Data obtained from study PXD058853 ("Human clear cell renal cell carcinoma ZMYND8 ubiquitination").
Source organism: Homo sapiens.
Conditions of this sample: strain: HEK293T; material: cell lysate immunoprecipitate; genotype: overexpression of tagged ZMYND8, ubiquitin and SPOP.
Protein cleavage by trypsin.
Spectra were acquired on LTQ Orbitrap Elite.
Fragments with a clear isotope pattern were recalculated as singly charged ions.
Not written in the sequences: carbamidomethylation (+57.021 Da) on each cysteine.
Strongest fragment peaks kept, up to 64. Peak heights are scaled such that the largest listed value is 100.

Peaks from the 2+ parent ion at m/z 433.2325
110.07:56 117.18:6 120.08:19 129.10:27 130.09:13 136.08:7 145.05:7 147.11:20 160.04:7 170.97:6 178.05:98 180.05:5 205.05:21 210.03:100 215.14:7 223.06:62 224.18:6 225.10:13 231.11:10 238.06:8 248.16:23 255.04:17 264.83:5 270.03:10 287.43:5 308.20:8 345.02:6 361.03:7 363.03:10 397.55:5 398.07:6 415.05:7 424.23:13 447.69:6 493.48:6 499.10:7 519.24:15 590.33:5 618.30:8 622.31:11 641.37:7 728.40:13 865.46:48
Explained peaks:
- immonium H, 110.07
- precursor, 865.46
- y1-H2O, 129.10
- y2, 248.16
- y1, 147.11
- immonium F, 120.08
- b4, 519.24
- y6, 728.40
- y1-NH3, 130.09
- b2, 225.10
- precursor-H2O²⁺, 424.23
- b5, 618.30
- y5, 641.37
Top candidate: HSFFVTK (0.98)
Chemical formula: C42H60N10O10
Monoisotopic mass: 864.4494 Da
Precursor mass error: +1.2 ppm
Bonds covered: 5 of 6
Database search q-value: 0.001
Neutral mass: 864.450 Da
Specificity: one end was not made by the enzyme